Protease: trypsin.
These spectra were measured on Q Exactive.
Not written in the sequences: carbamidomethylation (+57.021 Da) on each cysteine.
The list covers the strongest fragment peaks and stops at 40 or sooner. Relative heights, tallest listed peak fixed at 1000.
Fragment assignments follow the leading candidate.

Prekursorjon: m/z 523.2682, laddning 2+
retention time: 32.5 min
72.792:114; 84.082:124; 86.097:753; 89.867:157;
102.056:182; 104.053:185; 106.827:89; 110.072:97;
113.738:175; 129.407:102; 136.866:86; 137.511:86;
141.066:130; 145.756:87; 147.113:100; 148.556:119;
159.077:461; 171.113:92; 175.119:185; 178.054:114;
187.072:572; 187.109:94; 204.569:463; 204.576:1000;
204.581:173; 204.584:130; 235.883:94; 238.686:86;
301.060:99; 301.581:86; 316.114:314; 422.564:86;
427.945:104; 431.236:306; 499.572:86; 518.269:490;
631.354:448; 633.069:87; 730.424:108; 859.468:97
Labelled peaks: 175.119 y1 +R, 431.236 y4 +GAQ, 518.269 y5 +S, 631.354 y6 +L, 730.424 y7 +V, 859.468 y8 +E, 187.072 b2 +GE, 316.114 b3 +E, 159.077 a2, 86.097 imm(L/I), 102.056 imm(E)
Ranked matches: {"GEEVLSGAQR": "99%"}
PTMs: none | Chemical formula: C42H72N14O17 | Precursor mass error: +1.8 ppm | Matched intensity: 47% | Bonds covered: 6 of 9 | Precursor neutral mass: 1044.522 Da